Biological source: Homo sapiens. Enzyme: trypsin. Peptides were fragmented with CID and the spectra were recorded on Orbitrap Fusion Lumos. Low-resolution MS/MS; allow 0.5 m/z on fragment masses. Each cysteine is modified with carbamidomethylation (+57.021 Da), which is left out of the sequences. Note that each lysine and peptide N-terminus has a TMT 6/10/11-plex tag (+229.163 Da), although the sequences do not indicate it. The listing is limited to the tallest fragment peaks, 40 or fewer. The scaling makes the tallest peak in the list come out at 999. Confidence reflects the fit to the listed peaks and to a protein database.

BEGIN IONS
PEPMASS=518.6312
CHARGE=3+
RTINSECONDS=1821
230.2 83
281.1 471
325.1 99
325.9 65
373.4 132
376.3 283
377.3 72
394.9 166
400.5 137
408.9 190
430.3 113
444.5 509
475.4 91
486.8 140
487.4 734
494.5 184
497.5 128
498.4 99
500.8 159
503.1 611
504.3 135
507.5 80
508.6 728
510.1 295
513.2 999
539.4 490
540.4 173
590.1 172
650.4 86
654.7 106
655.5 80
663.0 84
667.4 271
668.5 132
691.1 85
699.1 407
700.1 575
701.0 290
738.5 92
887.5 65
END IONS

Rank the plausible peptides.
RTGSNAAQYK
Conf.: very strong

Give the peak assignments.
* 373.4 = b5++
* 376.3 = y1+
* 377.3 = y1+ isotope
* 408.9 = b6++
* 444.5 = b7++
* 487.4 = b2+
* 508.6 = b8++
* 539.4 = y2+
* 540.4 = y2+ isotope
* 590.1 = b9++
* 650.4 = y3-NH3+
* 667.4 = y3+
* 668.5 = y3+ isotope
* 738.5 = y4+
* 887.5 = b7+